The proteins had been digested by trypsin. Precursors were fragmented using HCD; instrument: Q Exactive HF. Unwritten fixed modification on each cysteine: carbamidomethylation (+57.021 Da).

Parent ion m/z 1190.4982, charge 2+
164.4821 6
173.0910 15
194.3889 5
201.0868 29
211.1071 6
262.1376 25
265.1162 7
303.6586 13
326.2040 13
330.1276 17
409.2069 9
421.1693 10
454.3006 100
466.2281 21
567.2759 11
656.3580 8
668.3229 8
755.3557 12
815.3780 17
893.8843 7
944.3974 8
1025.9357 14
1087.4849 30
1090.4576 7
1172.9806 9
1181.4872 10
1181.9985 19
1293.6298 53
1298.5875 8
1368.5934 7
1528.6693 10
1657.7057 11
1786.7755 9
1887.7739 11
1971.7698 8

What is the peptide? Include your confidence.
AEEYTEETEEREESTTGFDK
Confidence: 99%
Other candidates: none

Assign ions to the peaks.
201.0868 -> b2+, 262.1376 -> y2+, 466.2281 -> y4+, 1181.9985 -> precursor-NH3++, 330.1276 -> b3+, 173.0910 -> a2+, 1025.9357 -> y17++, 755.3557 -> y7+, 567.2759 -> y5+, 1887.7739 -> y16+, 1657.7057 -> y14+, 421.1693 -> internal-TGFD, 1528.6693 -> y13+, 1181.4872 -> precursor-H2O++, 409.2069 -> y3+, 1786.7755 -> y15+, 1298.5875 -> y11+, 944.3974 -> y16++, 668.3229 -> y6+, 1971.7698 -> b17+, 265.1162 -> internal-YT, 1090.4576 -> y18++, 893.8843 -> y15++